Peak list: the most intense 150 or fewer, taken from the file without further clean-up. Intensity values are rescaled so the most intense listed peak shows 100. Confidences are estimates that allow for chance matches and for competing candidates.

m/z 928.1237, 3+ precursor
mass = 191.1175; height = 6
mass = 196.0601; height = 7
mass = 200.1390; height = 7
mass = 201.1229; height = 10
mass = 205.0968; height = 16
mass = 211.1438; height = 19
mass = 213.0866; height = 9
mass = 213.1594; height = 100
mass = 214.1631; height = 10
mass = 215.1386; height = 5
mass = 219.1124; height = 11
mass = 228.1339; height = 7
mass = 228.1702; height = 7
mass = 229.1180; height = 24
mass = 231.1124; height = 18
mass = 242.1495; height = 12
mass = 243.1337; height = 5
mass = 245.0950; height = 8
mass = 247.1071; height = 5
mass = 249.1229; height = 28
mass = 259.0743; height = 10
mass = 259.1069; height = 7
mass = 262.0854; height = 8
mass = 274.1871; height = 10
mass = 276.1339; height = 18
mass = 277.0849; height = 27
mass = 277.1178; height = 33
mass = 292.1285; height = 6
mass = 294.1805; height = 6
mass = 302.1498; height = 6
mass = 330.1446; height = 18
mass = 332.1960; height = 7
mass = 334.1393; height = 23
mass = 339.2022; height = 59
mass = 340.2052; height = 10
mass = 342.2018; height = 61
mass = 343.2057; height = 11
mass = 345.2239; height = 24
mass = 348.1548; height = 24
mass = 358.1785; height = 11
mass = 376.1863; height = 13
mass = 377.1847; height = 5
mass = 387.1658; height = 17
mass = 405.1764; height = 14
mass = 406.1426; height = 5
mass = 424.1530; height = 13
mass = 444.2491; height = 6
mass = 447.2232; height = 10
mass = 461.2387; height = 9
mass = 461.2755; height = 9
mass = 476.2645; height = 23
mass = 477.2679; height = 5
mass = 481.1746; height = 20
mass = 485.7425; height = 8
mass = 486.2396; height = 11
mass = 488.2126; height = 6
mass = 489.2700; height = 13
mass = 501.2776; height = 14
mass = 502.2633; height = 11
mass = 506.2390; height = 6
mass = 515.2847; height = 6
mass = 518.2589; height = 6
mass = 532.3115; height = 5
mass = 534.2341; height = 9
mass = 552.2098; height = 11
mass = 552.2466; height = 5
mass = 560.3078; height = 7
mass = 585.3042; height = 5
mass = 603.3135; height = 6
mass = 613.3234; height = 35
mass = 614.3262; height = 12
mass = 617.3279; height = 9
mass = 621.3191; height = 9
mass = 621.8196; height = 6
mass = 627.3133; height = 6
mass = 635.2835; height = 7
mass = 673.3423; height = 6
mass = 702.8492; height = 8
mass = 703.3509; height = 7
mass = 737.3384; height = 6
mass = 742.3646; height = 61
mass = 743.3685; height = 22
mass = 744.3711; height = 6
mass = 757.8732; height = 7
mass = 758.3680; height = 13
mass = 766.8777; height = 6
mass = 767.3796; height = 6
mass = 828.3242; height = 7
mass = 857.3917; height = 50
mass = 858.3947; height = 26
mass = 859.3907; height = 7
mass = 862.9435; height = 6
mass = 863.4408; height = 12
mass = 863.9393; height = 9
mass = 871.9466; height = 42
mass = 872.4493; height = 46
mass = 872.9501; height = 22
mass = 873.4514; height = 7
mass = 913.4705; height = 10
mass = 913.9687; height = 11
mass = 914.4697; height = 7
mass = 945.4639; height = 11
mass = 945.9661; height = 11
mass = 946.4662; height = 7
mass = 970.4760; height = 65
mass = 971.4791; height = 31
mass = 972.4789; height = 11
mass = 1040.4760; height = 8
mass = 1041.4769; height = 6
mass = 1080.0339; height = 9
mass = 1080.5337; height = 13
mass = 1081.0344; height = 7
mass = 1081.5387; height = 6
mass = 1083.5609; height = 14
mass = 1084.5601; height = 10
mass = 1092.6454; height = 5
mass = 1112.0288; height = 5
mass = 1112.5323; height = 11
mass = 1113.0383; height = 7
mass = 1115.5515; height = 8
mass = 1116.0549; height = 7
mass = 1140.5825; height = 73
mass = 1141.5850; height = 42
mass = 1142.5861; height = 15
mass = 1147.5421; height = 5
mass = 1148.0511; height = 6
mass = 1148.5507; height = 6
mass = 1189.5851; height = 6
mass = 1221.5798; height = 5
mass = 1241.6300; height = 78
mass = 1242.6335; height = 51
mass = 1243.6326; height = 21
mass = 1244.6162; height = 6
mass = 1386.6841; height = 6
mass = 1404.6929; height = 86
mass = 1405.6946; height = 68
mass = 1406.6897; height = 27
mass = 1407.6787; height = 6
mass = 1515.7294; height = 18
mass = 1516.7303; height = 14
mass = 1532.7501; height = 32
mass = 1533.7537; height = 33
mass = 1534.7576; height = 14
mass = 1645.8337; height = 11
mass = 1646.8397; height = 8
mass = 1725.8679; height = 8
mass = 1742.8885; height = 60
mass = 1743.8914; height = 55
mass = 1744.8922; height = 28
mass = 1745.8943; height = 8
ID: unknown
Precursor neutral mass: 2781.349 Da

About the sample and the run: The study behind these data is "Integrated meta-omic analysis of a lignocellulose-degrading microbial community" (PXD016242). Protease for the digest: trypsin. MS instrument: Q Exactive | fragmentation: HCD.